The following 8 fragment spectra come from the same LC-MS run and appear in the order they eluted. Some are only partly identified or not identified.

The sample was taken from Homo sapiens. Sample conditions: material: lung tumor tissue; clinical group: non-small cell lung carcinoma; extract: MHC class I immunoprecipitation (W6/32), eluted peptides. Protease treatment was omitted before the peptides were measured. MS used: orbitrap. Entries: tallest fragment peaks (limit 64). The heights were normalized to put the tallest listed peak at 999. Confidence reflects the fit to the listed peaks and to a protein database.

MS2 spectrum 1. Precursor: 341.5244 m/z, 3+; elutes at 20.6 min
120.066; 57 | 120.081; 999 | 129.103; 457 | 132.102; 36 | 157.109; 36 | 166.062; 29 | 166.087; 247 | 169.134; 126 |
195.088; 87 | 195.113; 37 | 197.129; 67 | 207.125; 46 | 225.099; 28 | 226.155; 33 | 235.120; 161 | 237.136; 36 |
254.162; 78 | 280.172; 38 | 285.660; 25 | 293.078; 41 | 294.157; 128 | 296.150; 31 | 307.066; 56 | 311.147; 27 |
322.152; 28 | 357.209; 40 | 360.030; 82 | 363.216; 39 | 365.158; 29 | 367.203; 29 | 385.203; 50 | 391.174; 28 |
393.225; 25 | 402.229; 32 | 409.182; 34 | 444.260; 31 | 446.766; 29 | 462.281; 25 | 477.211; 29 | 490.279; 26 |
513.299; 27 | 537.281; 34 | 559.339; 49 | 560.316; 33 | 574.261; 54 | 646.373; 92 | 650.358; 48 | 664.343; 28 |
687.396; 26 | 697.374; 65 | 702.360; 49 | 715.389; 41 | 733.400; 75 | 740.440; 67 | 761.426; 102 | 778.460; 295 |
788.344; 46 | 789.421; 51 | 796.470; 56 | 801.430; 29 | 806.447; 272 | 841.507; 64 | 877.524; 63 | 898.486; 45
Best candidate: none found
Observed mass: 1021.551 Da

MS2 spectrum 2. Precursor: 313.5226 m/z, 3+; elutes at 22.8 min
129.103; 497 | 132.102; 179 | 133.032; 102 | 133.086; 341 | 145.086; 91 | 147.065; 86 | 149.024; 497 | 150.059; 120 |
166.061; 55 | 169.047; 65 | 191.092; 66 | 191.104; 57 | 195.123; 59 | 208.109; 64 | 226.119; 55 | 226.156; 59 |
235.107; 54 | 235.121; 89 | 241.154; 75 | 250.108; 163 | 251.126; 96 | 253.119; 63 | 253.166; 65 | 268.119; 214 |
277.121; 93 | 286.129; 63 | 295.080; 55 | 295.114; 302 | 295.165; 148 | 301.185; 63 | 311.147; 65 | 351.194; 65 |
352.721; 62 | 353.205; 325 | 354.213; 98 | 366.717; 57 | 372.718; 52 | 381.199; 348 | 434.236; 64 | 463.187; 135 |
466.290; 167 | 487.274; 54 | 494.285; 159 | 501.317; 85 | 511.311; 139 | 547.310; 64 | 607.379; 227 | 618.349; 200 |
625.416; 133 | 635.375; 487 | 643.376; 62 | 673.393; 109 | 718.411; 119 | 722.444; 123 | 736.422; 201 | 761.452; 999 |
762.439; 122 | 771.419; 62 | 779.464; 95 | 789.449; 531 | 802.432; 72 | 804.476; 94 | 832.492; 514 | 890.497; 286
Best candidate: RSHIKNAL
Conf.: more likely than not, 65%
Observed mass: 937.546 Da
Peaks accounted for:
129.103; 497 [none] | 132.102; 179 [y1] | 133.032; 102 [none] | 133.086; 341 [none] | 145.086; 91 [none] | 147.065; 86 [none] | 149.024; 497 [none] | 150.059; 120 [none] |
166.061; 55 [none] | 169.047; 65 [none] | 191.092; 66 [none] | 191.104; 57 [b3²⁺] | 195.123; 59 [none] | 208.109; 64 [none] | 226.119; 55 [none] | 226.156; 59 [none] |
235.107; 54 [none] | 235.121; 89 [none] | 241.154; 75 [none] | 250.108; 163 [none] | 251.126; 96 [none] | 253.119; 63 [none] | 253.166; 65 [none] | 268.119; 214 [none] |
277.121; 93 [none] | 286.129; 63 [none] | 295.080; 55 [none] | 295.114; 302 [none] | 295.165; 148 [none] | 301.185; 63 [none] | 311.147; 65 [none] | 351.194; 65 [none] |
352.721; 62 [none] | 353.205; 325 [a3] | 354.213; 98 [none] | 366.717; 57 [none] | 372.718; 52 [none] | 381.199; 348 [b3] | 434.236; 64 [none] | 463.187; 135 [none] |
466.290; 167 [a4] | 487.274; 54 [none] | 494.285; 159 [b4] | 501.317; 85 [none] | 511.311; 139 [none] | 547.310; 64 [none] | 607.379; 227 [none] | 618.349; 200 [none] |
625.416; 133 [none] | 635.375; 487 [none] | 643.376; 62 [none] | 673.393; 109 [none] | 718.411; 119 [b6-H2O] | 722.444; 123 [none] | 736.422; 201 [b6] | 761.452; 999 [none] |
762.439; 122 [none] | 771.419; 62 [none] | 779.464; 95 [none] | 789.449; 531 [b7-H2O] | 802.432; 72 [none] | 804.476; 94 [none] | 832.492; 514 [none] | 890.497; 286 [none]

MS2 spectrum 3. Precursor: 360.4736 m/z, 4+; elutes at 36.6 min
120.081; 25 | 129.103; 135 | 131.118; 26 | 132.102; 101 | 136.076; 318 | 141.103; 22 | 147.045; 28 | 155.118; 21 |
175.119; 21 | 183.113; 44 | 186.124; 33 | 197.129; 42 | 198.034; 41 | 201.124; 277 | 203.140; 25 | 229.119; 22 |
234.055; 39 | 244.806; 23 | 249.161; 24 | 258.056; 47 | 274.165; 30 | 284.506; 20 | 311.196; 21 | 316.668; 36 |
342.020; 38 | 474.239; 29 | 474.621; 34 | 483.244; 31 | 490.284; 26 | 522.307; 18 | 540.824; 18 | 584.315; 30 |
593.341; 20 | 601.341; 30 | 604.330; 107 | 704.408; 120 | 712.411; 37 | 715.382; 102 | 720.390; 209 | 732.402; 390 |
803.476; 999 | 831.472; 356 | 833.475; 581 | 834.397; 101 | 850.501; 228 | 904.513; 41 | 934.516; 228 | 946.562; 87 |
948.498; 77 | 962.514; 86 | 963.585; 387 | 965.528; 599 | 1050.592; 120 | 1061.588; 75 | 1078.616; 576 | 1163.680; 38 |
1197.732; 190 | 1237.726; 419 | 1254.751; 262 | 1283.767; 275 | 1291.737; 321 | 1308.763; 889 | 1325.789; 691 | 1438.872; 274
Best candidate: none found
Observed mass: 1437.865 Da

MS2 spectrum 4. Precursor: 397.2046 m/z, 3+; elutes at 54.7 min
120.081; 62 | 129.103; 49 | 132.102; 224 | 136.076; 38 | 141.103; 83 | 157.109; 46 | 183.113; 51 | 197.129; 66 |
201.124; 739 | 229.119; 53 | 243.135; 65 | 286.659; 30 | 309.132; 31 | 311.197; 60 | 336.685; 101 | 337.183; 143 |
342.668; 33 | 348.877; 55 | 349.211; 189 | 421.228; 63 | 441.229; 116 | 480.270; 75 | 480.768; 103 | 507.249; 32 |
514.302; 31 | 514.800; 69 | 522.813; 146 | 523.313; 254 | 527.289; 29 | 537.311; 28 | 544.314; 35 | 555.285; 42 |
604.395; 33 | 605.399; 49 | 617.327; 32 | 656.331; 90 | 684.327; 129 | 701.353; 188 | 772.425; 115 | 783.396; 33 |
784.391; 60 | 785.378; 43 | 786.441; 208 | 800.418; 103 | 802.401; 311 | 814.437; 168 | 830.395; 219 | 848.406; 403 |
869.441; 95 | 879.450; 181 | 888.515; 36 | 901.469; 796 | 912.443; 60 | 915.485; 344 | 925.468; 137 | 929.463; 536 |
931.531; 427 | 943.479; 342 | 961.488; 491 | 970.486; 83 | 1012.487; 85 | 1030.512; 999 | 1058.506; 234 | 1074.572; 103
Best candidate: not identified
Observed mass: 1188.592 Da

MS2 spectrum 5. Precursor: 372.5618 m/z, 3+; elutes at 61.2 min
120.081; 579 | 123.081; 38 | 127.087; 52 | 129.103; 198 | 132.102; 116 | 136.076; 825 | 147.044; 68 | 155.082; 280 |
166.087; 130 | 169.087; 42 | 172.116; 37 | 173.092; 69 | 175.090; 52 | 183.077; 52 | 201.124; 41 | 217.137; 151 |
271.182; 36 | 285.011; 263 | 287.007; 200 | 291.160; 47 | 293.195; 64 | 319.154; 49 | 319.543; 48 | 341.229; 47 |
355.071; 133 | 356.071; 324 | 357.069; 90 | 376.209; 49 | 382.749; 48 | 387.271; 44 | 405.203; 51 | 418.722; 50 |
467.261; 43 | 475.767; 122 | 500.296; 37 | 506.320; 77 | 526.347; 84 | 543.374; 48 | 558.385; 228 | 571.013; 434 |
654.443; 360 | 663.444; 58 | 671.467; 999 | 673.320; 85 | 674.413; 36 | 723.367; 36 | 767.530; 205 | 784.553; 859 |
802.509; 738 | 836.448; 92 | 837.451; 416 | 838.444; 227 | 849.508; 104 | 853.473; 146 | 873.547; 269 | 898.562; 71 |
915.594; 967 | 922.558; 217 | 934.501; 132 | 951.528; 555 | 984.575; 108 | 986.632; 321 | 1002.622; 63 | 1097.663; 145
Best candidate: EAMIKRVRL
Conf.: almost certain, 99%
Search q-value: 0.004; From protein: Protein mono-ADP-ribosyltransferase PARP14 (PARP14, Q460N5); Observed mass: 1114.664 Da
Peaks accounted for:
120.081; 579 [none] | 123.081; 38 [none] | 127.087; 52 [none] | 129.103; 198 [none] | 132.102; 116 [y1] | 136.076; 825 [none] | 147.044; 68 [none] | 155.082; 280 [none] |
166.087; 130 [none] | 169.087; 42 [none] | 172.116; 37 [none] | 173.092; 69 [a2] | 175.090; 52 [none] | 183.077; 52 [b2-H2O] | 201.124; 41 [none] | 217.137; 151 [none] |
271.182; 36 [none] | 285.011; 263 [none] | 287.007; 200 [none] | 291.160; 47 [none] | 293.195; 64 [none] | 319.154; 49 [none] | 319.543; 48 [none] | 341.229; 47 [none] |
355.071; 133 [none] | 356.071; 324 [none] | 357.069; 90 [none] | 376.209; 49 [none] | 382.749; 48 [none] | 387.271; 44 [y3] | 405.203; 51 [none] | 418.722; 50 [none] |
467.261; 43 [none] | 475.767; 122 [none] | 500.296; 37 [none] | 506.320; 77 [none] | 526.347; 84 [y4-NH3] | 543.374; 48 [y4] | 558.385; 228 [none] | 571.013; 434 [none] |
654.443; 360 [y5-NH3] | 663.444; 58 [none] | 671.467; 999 [y5] | 673.320; 85 [none] | 674.413; 36 [none] | 723.367; 36 [none] | 767.530; 205 [y6-NH3] | 784.553; 859 [y6] |
802.509; 738 [none] | 836.448; 92 [none] | 837.451; 416 [none] | 838.444; 227 [none] | 849.508; 104 [none] | 853.473; 146 [none] | 873.547; 269 [none] | 898.562; 71 [y7-NH3] |
915.594; 967 [y7] | 922.558; 217 [none] | 934.501; 132 [none] | 951.528; 555 [none] | 984.575; 108 [b8] | 986.632; 321 [y8] | 1002.622; 63 [none] | 1097.663; 145 [none]

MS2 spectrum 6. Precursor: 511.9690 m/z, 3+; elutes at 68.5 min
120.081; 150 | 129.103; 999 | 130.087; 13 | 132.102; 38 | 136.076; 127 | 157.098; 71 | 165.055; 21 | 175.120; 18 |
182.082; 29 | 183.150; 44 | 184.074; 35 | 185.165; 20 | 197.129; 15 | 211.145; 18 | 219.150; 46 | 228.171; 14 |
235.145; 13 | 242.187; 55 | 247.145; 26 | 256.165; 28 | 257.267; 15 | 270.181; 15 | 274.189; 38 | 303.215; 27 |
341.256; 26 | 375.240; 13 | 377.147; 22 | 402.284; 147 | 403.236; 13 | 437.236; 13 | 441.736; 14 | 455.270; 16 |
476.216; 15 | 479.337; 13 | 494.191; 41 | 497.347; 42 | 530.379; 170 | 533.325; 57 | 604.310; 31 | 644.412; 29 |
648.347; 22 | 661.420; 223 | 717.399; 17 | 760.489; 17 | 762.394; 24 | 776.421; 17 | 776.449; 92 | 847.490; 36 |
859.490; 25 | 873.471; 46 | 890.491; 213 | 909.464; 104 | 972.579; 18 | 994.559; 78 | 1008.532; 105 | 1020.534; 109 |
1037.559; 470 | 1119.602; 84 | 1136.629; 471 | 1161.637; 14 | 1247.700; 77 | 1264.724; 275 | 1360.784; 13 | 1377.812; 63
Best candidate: GVIKVFNDMKVRK
Conf.: almost certain, 99%
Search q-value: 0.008; From protein: Cofilin-1 (CFL1, P23528); Observed mass: 1532.885 Da
Peaks accounted for:
120.081; 150 [imm. F] | 129.103; 999 [a2] | 130.087; 13 [y1-NH3] | 132.102; 38 [none] | 136.076; 127 [none] | 157.098; 71 [b2] | 165.055; 21 [none] | 175.120; 18 [none] |
182.082; 29 [none] | 183.150; 44 [none] | 184.074; 35 [none] | 185.165; 20 [none] | 197.129; 15 [none] | 211.145; 18 [none] | 219.150; 46 [internal VF-CO] | 228.171; 14 [internal KV] |
235.145; 13 [none] | 242.187; 55 [a3] | 247.145; 26 [internal VF] | 256.165; 28 [none] | 257.267; 15 [none] | 270.181; 15 [b3] | 274.189; 38 [none] | 303.215; 27 [y2] |
341.256; 26 [internal VIK] | 375.240; 13 [internal KVF] | 377.147; 22 [internal FND] | 402.284; 147 [y3] | 403.236; 13 [none] | 437.236; 13 [y7-NH3²⁺] | 441.736; 14 [none] | 455.270; 16 [none] |
476.216; 15 [internal VFND] | 479.337; 13 [b5-H2O] | 494.191; 41 [none] | 497.347; 42 [b5] | 530.379; 170 [y4] | 533.325; 57 [none] | 604.310; 31 [none] | 644.412; 29 [b6] |
648.347; 22 [none] | 661.420; 223 [y5] | 717.399; 17 [none] | 760.489; 17 [none] | 762.394; 24 [none] | 776.421; 17 [none] | 776.449; 92 [y6] | 847.490; 36 [none] |
859.490; 25 [none] | 873.471; 46 [none] | 890.491; 213 [y7] | 909.464; 104 [none] | 972.579; 18 [none] | 994.559; 78 [none] | 1008.532; 105 [none] | 1020.534; 109 [y8-NH3] |
1037.559; 470 [y8] | 1119.602; 84 [y9-NH3] | 1136.629; 471 [y9] | 1161.637; 14 [none] | 1247.700; 77 [y10-NH3] | 1264.724; 275 [y10] | 1360.784; 13 [y11-NH3] | 1377.812; 63 [y11]

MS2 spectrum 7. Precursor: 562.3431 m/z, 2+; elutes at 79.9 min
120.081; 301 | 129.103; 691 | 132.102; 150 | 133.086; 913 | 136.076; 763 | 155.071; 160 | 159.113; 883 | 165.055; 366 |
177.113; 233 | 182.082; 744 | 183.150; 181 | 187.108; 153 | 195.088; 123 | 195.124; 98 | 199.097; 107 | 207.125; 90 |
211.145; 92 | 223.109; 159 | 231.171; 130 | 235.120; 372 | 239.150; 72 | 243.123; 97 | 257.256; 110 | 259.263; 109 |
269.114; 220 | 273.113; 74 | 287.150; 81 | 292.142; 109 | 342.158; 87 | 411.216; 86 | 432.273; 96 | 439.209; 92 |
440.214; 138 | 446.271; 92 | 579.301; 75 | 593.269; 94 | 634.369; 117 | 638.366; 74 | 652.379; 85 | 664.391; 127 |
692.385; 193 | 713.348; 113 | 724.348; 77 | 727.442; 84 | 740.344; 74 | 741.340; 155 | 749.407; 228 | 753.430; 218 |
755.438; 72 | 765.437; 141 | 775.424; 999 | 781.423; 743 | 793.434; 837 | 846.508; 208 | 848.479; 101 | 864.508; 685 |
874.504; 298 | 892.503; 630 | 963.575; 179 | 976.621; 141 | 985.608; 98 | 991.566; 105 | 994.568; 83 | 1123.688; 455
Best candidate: no confident match
Observed mass: 1122.672 Da

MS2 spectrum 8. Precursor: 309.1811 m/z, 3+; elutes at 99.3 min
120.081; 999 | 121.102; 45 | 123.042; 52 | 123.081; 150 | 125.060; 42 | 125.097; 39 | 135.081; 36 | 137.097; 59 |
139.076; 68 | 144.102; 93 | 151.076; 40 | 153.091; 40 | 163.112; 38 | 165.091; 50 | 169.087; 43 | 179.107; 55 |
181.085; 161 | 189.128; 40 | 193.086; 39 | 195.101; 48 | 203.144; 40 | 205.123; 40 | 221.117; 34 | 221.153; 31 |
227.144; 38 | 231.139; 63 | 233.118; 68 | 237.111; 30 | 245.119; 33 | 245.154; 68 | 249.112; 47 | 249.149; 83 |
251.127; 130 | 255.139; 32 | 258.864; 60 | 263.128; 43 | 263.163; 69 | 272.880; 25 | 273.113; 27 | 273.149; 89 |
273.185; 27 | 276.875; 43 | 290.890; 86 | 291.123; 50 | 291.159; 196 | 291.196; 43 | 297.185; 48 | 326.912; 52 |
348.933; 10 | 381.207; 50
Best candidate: unassigned
Observed mass: 924.521 Da